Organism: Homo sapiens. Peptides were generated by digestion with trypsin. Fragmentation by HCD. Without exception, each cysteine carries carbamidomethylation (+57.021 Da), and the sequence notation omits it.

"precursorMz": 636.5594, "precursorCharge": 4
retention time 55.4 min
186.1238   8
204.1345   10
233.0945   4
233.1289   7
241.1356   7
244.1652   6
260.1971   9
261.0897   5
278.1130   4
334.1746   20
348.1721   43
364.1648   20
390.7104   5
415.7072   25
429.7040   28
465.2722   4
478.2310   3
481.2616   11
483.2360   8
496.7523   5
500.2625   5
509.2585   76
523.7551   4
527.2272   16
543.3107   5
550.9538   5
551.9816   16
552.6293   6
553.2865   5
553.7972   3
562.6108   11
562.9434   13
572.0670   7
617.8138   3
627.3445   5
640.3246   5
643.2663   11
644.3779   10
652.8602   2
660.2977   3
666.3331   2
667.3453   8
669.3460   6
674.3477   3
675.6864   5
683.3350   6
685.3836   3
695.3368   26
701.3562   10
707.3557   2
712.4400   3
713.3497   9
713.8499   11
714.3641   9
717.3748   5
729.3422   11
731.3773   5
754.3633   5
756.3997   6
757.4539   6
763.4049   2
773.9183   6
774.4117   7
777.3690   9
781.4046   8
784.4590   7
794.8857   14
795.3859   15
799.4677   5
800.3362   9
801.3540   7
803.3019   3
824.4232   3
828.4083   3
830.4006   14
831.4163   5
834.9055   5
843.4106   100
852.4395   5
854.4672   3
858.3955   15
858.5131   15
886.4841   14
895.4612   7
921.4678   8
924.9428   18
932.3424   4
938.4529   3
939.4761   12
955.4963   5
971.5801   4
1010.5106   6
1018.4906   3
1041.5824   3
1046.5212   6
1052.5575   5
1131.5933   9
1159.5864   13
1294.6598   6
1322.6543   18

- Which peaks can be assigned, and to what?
  204.1345 -> y2 +GK | 364.1648 -> y3 +C | 527.2272 -> y4 +Y | 800.3362 -> y6 +CI | 713.3497 -> y11^2+ | 794.8857 -> y12^2+ +Y | 843.4106 -> y13^2+ +P | 562.6108 -> y13^3+ | 924.9428 -> y14^2+ +Y | 509.2585 -> b5 | 695.3368 -> b6 +W | 348.1721 -> b6^2+ | 858.3955 -> b7 +Y | 429.7040 -> b7^2+ | 478.2310 -> b8^2+ +P | 186.1238 -> y2-H2O | 834.9055 -> y13-NH3^2+ | 481.2616 -> a5 | 667.3453 -> a6 | 830.4006 -> a7 | 278.1130 -> YN internal | 543.3107 -> RLIC internal | 562.9434 -> y13^3+ 13C | 713.8499 -> y11^2+ 13C | 795.3859 -> y12^2+ 13C

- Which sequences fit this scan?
  * SARGHWYPYNERLICIYCGK - 99%